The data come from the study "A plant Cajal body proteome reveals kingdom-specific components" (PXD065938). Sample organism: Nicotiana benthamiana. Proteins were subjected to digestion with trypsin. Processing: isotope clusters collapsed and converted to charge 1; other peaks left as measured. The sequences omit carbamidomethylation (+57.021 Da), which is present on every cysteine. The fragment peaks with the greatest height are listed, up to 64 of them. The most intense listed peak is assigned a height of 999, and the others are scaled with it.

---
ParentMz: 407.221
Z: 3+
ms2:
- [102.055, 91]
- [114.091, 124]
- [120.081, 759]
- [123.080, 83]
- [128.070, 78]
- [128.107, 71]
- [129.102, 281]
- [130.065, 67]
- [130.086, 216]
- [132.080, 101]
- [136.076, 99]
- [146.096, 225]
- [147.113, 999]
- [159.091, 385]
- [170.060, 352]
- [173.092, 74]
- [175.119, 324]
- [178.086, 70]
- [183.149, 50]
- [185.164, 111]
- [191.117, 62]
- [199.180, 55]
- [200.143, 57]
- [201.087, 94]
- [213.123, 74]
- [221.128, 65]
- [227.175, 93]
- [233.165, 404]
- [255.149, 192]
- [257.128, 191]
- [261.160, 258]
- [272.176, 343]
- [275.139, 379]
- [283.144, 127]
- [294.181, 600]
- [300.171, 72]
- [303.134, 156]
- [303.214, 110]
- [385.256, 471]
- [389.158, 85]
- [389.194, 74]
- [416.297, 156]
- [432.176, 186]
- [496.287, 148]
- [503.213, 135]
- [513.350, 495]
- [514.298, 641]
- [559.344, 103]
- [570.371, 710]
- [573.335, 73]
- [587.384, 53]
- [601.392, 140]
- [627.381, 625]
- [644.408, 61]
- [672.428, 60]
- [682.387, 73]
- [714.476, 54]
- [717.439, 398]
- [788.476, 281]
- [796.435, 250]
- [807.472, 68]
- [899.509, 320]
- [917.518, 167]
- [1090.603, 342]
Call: (+26)-EFEAFGPIKR (confidence 90%)
Modified residues: an acetaldehyde adduct on the N-terminus
Calculated monoisotopic mass: 1218.6397 Da
Intensity explained: 34%
Bonds covered: 8 of 9
Order not shown by the fragments: E1-F2
Peak labels:
y1 175.119
y2 303.214
y3 416.297
y4 513.350
y5 570.371
y6 717.439
y7 788.476
y8 917.518
b2 303.134
b3 432.176
b4 503.213
y8-H2O 899.509
a1 128.070
a2 275.139
imm(E) 102.055
imm(F) 120.081